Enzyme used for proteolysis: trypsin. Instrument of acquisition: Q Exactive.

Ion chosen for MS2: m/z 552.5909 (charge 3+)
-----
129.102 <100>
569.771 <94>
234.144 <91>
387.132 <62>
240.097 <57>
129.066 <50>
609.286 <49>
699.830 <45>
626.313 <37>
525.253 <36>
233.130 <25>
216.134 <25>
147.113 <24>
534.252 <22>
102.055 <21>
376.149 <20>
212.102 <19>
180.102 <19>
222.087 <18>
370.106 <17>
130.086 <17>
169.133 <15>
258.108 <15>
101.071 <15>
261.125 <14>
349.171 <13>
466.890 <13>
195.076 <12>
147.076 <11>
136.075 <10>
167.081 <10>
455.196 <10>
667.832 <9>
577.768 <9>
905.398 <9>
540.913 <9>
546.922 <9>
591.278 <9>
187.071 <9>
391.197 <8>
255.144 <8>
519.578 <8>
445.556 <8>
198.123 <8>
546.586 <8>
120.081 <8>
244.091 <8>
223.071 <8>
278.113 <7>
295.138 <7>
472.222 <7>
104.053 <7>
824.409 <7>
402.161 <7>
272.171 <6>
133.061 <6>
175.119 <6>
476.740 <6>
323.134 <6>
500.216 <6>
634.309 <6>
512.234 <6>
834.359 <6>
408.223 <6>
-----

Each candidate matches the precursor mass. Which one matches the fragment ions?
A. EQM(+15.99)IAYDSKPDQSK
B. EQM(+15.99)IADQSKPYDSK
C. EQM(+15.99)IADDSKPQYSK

Chosen: B (EQM(+15.99)IADQSKPYDSK).

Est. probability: 99%
Peak identities: immonium Q at 101.071 | a1 at 102.055 | immonium M at 104.053 | y1-H2O at 129.102 | y1-NH3 at 130.086 | immonium Y at 136.075 | y1 at 147.113 | AD internal at 187.071 | y2-H2O at 216.134 | M(+15.99)I-CO internal at 233.130 | y2 at 234.144 | b2-H2O at 240.097 | DQ internal at 244.091 | b2 at 258.108 | M(+15.99)I internal at 261.125 | y3 at 349.171 | PYD internal at 376.149 | b3-H2O at 387.132 | ADQS internal at 402.161 | y12+++ at 466.890 | y8++ at 476.740 | b4-H2O at 500.216 | y4 at 512.234 | y9-H2O++ at 525.253 | y9++ at 534.252 | precursor-H2O+++ at 546.586 | precursor-H2O+++ M+1 at 546.922 | y10++ at 569.771 | y5-H2O at 591.278 | y5 at 609.286 | y11++ at 626.313 | y12-CH4SO++ at 667.832 | y12++ at 699.830 | y7 at 824.409